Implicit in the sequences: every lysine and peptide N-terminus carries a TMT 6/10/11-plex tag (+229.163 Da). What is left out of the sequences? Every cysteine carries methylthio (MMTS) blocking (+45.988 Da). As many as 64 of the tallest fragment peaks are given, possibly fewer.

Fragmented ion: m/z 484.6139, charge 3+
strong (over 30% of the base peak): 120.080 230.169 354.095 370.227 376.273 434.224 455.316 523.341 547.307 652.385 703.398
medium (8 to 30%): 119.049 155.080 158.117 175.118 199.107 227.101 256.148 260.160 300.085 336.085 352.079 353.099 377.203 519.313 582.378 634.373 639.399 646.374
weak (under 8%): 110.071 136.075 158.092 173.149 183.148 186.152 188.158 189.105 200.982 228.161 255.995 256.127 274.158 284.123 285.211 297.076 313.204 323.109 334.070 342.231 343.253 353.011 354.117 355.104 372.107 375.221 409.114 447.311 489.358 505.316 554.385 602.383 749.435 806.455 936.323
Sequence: M(ox)GIVGPEFK, probability 99%
Modified residues: oxidation on M1
Calculated mass: 1450.8260 Da
Explained intensity: 64%
Bond coverage: 8 of 8
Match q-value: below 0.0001
Measured neutral mass: 1450.820 Da
Fragment assignments:
376.273 y1
523.341 y2
652.385 y3
749.435 y4
375.221 y4++
806.455 y5
377.203 b1
434.224 b2
547.307 b3
646.374 b4
703.398 b5
634.373 y3-H2O
370.227 b2-CH4SO
582.378 b4-CH4SO
639.399 b5-CH4SO
519.313 a3
155.080 GP internal
199.107 PE-CO internal
227.101 PE internal
284.123 GPE internal
120.080 F immonium
230.169 whole tag

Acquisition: Species listed for the study: Mus musculus and Rattus norvegicus. Proteins were cut into peptides with trypsin. Spectrometer: Q Exactive HF.